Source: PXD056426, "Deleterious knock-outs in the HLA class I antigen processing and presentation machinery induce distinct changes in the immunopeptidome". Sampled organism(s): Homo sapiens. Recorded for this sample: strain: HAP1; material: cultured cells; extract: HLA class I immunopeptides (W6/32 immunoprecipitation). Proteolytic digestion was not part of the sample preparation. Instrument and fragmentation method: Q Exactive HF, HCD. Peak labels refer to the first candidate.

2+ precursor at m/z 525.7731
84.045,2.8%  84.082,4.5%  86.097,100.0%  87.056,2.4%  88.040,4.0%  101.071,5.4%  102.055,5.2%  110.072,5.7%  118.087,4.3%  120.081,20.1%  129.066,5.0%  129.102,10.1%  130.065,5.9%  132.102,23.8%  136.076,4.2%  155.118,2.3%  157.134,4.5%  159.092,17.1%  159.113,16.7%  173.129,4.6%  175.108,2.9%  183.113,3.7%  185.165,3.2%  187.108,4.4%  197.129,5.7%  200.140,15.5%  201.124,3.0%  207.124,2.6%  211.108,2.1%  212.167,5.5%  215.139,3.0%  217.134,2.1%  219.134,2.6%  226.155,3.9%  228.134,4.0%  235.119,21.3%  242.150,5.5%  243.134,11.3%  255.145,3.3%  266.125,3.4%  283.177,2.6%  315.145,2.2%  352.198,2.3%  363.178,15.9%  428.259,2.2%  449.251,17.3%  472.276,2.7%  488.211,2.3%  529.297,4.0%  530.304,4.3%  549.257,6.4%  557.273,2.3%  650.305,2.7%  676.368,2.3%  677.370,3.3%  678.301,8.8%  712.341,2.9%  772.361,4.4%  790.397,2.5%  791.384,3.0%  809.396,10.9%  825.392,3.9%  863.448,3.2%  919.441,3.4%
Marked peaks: 84.045 is immonium E-H2O, 86.097 is immonium L/I, 101.071 is a2, 102.055 is immonium E, 110.072 is immonium H, 129.066 is b2, 132.102 is y1, 159.092 is immonium W, 207.124 is internal PH-CO, 235.119 is internal PH, 242.150 is b3, 243.134 is y2-H2O, 266.125 is internal HQ, 315.145 is internal QW, 363.178 is internal PHQ, 549.257 is internal PHQW, 557.273 is y4-H2O, 678.301 is internal PHQWE, 712.341 is y5, 790.397 is b7, 791.384 is y6-H2O, 809.396 is y6, 919.441 is b8
Putative peptide: GAIPHQWEL
Chance of being right: 99%
PTMs: none
Elemental formula: C49H71N13O13
Calculated mass: 1049.5294 Da
Precursor mass error: +2.1 ppm
Matched intensity: 56%
Protein match: Methylcytosine dioxygenase TET1 (TET1, Q8NFU7)
Protein positions: 370-378
Protein's organism: Homo sapiens
Residues the ladder does not order: G1-A2, H5-W7